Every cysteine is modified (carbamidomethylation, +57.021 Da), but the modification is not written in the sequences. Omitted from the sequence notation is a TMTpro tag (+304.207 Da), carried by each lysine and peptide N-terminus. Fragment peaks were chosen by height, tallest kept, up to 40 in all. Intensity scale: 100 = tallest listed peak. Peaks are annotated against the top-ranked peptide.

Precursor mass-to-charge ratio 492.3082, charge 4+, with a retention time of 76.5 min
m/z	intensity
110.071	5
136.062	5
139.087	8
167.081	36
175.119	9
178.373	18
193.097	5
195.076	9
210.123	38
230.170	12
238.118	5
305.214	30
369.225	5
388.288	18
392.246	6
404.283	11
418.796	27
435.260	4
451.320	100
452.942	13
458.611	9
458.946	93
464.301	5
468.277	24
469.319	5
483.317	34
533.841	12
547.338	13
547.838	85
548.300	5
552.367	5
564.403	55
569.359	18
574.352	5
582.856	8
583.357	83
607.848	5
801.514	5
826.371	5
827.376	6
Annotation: internal-S[-18.0106]P-CO 139.087; internal-S[-18.0106]P 167.081; internal-AS[-18.0106]P 238.118; intact tag 305.214; b1 404.283; b2 2+ 418.796; y1 451.320; b3 2+ 483.317; b4 2+ 547.838; y2 564.403; b5-H2O 2+ 574.352; b5 2+ 583.357; y5 801.514
Potential peptides:
1. VKEEAAS[-18.0106]PLK (0.85)
2. other (0.15)
Calculated monoisotopic mass: 1965.2080 Da; Precursor error: -2.2 ppm; Protein: Arginine-glutamic acid dipeptide repeats protein (Rere, Q80TZ9); Residues: 636-645; Species: Mus musculus; Stretches of unproven order: A6-P8

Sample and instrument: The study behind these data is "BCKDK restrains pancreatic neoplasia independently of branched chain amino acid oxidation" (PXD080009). Sample: Mus musculus. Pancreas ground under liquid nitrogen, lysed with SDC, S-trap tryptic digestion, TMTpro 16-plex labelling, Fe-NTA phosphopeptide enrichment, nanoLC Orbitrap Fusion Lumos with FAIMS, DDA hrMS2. Sample details: material: pancreas tissue; extract: phosphopeptide enrichment (Fe-NTA). The peptides come from proteins digested with trypsin. Tandem mass spectra were obtained on Orbitrap Fusion Lumos by means of HCD fragmentation.